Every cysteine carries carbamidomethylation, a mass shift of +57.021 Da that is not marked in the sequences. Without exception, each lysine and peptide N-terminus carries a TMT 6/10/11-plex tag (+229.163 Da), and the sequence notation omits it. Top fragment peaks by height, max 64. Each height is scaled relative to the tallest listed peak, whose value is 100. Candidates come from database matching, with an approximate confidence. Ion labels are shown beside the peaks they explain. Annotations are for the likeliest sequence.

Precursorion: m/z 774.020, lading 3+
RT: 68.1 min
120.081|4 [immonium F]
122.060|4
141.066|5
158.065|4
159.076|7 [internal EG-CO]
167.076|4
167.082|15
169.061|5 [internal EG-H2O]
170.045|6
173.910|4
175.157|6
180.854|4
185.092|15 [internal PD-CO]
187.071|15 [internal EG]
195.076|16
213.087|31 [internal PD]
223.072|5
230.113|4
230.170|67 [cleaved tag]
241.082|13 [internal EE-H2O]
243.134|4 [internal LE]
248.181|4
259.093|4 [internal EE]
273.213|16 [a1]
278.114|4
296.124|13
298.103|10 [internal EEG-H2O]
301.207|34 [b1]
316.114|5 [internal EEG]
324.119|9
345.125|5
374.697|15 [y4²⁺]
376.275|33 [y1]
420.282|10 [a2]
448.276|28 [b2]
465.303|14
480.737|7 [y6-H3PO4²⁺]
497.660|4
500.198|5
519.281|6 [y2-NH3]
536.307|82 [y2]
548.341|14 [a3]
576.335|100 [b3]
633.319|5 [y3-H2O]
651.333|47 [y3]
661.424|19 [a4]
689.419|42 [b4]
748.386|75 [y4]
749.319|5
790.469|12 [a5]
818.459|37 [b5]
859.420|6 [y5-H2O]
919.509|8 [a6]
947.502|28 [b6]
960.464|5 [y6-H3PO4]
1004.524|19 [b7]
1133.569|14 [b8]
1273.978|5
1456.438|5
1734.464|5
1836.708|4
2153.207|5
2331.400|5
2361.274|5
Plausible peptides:
1) AFQLEEGEET(+79.97)EPDCK, high
Modifications: phosphorylation on T10
Monoisotopic mass: 2319.0384 Da
Explained intensity: 83%
Backbone bonds with an ion: 12 of 14
Protein's organism: Homo sapiens

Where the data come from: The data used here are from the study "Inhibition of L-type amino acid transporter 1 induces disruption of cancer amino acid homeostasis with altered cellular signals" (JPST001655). Organism: Homo sapiens. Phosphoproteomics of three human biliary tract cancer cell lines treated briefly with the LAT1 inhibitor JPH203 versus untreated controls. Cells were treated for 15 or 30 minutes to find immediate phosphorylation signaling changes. Proteolysis: trypsin. MS used: Q Exactive.